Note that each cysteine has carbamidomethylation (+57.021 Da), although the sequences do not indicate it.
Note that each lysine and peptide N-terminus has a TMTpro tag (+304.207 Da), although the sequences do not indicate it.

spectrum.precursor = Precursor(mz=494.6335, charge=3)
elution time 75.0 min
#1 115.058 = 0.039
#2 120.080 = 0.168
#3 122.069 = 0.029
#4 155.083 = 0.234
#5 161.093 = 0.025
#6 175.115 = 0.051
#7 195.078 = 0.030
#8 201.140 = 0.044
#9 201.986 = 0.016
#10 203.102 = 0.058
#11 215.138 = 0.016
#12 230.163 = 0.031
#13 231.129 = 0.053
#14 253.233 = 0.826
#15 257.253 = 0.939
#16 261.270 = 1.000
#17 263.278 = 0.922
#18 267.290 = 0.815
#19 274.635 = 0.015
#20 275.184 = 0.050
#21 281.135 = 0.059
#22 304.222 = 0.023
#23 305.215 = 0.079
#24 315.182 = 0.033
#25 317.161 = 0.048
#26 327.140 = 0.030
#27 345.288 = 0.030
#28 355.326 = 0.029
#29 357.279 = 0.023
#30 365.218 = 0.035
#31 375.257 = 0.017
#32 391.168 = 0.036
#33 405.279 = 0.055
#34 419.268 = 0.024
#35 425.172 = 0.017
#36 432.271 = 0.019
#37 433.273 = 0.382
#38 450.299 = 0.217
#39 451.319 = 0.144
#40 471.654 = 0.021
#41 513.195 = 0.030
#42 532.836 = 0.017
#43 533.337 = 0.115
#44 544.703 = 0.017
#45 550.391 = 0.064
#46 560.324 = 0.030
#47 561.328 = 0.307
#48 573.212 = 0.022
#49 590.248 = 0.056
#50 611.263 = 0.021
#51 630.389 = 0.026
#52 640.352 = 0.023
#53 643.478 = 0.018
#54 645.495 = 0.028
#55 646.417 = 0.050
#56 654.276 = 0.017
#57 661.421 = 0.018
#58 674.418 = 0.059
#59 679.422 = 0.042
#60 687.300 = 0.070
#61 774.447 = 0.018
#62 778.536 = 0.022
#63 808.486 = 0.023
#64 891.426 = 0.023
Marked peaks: whole tag = 305.215, a1 = 405.279, b1 = 433.273, y1 = 451.319, a2 = 533.337, y2 = 550.391, b2 = 561.328, a3 = 646.417, y3-H2O = 661.421, b3 = 674.418, y3 = 679.422, y4 = 808.486
Possible identities:
1. QQLEEVK - 0.99
PTMs: only the fixed ones
Formula: C53[13C]14H114N12[15N]4O20
Theoretical neutral mass: 1480.8746 Da
Precursor mass error: +2.7 ppm
Precursor neutral mass: 1480.879 Da
Order not shown by the fragments: none

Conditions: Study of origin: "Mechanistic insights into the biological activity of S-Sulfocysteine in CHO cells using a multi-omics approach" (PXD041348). The sample analysed here came from Cricetulus griseus. The sample: run type: fraction series; strain: CHO-K1 GS; material: cells; extract: tryptic peptides, high pH reversed-phase fraction; fraction: fraction 2. Digestion of the proteins employed trypsin. Mass spectrometer: timsTOF Pro.